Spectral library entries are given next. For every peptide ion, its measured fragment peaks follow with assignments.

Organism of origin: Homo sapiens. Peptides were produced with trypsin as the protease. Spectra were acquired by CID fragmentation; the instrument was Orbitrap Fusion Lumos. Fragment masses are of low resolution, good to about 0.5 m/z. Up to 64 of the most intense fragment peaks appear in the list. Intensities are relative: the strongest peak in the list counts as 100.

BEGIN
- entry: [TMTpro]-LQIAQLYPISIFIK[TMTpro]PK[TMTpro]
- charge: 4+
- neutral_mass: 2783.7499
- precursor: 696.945
Ion m/z;Height;annotation
365.75;11;
388.38;7;
429.99;15;
451.42;24;y1
482.62;9;
486.51;50;b6²⁺
491.00;18;y3²⁺
506.55;16;
507.35;6;
546.51;11;b2
547.45;17;y4²⁺
548.45;76;y2
549.50;12;y2 iso1
551.26;22;y9³⁺
552.45;12;
553.36;6;
564.50;6;
568.11;30;
574.47;9;
605.64;8;y10³⁺
606.63;6;
619.17;12;
620.93;23;y5²⁺
621.59;12;
638.15;16;
659.49;7;b3
672.77;8;
673.58;7;
675.43;7;
676.09;9;
677.60;10;y6²⁺
679.42;6;
681.26;6;
686.10;6;
688.08;6;
721.11;11;y7²⁺
746.78;100;
761.60;7;
764.08;26;b11-H2O²⁺
764.68;12;
772.93;6;
778.63;6;
779.55;7;
820.07;6;
826.06;67;y9²⁺
826.69;51;
829.45;5;
846.56;12;b12²⁺
847.22;14;
858.59;7;b5
862.01;12;
874.53;6;
903.01;8;b13²⁺
903.71;14;
907.76;20;y10²⁺
908.89;5;
956.83;13;
963.69;6;y3-NH3
964.66;7;
971.62;8;b6
1011.47;7;
1012.47;10;
1134.64;20;b7
1135.65;7;b7 iso1
END
Confidence in the match: near certain

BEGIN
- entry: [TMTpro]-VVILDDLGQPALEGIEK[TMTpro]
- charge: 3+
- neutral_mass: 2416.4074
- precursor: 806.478
Ion m/z;Height;annotation
411.25;13;
451.37;71;y1
452.38;17;y1 iso1
565.51;14;b8²⁺
580.60;100;y2 or y8²⁺
581.42;23;
582.34;14;
598.45;18;b3-H2O
616.77;36;
625.86;13;
673.96;12;
675.55;22;
677.73;14;
681.20;31;
691.51;38;
693.51;16;y3
710.55;17;
713.58;17;b11²⁺
738.36;13;
740.84;68;
741.45;47;
750.56;37;y4
762.46;13;
770.16;25;b12²⁺
778.62;14;
779.71;14;
785.06;18;
786.12;15;
788.91;17;
789.78;14;
790.56;18;
792.63;29;
794.66;37;
795.41;16;
796.16;14;
797.63;21;
834.70;17;b13²⁺
838.37;13;
858.66;12;
863.21;40;b14²⁺
869.48;13;
879.48;16;y5
902.66;13;
905.80;13;
910.75;13;b15-H2O²⁺
918.64;14;
919.76;57;b15²⁺
920.69;16;
948.61;14;
949.52;19;
959.61;13;b6
983.80;17;
984.77;14;
1000.56;17;
1022.83;14;
1023.91;15;
1038.79;32;
1039.55;25;
1106.18;13;
1112.34;13;
1132.03;12;
1160.72;27;y8
1257.76;71;b9
1258.74;23;b9 iso1
END
Confidence in the match: near certain